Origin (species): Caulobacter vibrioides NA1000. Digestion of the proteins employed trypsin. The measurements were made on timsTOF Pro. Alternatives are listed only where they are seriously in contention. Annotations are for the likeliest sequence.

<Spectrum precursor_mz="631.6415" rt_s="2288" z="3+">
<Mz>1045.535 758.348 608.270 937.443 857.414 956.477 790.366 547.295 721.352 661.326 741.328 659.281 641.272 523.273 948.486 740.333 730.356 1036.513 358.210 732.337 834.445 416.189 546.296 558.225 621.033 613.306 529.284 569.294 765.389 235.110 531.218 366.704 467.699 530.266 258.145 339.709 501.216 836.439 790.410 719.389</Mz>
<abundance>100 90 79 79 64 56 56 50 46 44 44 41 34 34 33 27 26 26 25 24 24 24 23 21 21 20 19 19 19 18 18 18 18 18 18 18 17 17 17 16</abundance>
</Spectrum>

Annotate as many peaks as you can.
758.348 → b7
937.443 → y8
857.414 → b8
956.477 → b9
790.366 → y7
661.326 → y6
659.281 → b6
641.272 → b6-18
740.333 → b7-18
730.356 → a7
1036.513 → y9
416.189 → y4-17
546.296 → y5
558.225 → b5
258.145 → internal-GTV
501.216 → b4

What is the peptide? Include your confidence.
{"HEAYGTVVVFEDLSGNR": "99%"}

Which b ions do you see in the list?
b4, b5, b6, b7, b8 and b9.

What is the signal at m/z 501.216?
m/z 501.216 corresponds to b4, i.e. the first 4 residues (HEAY), charge 1+.